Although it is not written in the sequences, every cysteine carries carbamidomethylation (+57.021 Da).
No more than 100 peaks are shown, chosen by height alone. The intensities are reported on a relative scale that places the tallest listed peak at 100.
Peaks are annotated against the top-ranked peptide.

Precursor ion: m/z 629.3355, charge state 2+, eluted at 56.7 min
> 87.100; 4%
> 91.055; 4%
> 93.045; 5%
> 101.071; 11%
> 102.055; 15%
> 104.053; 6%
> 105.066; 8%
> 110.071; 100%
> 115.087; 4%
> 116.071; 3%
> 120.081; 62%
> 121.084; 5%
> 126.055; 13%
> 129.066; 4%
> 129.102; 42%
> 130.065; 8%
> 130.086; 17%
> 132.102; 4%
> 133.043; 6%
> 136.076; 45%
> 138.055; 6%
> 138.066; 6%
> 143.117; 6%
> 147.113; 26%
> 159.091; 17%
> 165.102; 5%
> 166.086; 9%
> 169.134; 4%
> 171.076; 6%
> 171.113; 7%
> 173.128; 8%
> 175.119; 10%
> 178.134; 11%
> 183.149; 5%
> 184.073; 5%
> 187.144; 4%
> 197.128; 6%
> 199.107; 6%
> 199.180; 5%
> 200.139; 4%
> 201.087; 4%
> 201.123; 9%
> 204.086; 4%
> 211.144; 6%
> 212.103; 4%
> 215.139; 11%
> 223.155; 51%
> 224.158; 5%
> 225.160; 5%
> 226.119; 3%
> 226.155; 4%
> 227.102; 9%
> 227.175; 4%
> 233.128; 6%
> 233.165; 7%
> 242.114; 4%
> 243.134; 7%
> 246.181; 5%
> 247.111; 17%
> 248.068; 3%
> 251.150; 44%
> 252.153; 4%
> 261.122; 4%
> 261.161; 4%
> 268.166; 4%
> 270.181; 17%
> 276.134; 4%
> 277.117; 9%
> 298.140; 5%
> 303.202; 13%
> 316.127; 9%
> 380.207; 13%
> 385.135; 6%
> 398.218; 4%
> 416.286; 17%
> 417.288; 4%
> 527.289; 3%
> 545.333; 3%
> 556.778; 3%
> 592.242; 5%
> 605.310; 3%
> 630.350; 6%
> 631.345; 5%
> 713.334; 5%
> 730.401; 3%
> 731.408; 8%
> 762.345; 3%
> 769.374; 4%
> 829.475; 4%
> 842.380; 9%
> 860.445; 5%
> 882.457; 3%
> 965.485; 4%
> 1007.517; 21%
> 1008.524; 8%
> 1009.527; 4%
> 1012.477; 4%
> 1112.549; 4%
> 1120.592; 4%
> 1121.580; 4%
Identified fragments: y1 = 147.11; y2 = 246.18; y3 = 303.20; y4 = 416.29; y5 = 545.33; y6 = 731.41; y7 = 860.45; y8 = 1007.52; y9 = 1120.59; b2 = 251.15; b3 = 398.22; b5 = 713.33; b6 = 842.38; b8 = 1012.48; y1-H2O = 129.10; y1-NH3 = 130.09; b3-H2O = 380.21; a2 = 223.16; internal LG-CO = 143.12; internal LG = 171.11; internal EL-CO = 215.14; internal LF-CO = 233.17; internal EL = 243.13; internal LF = 261.16; internal LGV = 270.18; internal FE = 277.12; internal EW = 316.13; internal FEWE = 592.24; imm. E = 102.06; imm. H = 110.07; imm. F = 120.08; imm. W = 159.09; imm. F isotope = 121.08; a2 isotope = 224.16; b2 isotope = 252.15; y4 isotope = 417.29; y8 isotope = 1008.52; y8 2nd isotope = 1009.53
Interpretation: HLFEWELGVK (firm)
Precursor mass error: +0.9 ppm; Intensity explained: 61%; Source protein: Actin related protein T2 (ACTRT2, A0AC11D443); Location: 92-101; Precursor neutral mass: 1256.656 Da; Stretches of unproven order: none

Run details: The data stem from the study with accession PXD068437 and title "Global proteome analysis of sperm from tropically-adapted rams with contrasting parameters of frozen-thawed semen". Organism of origin: Ovis aries. Digest: trypsin. For these measurements the instrument was Q Exactive Plus.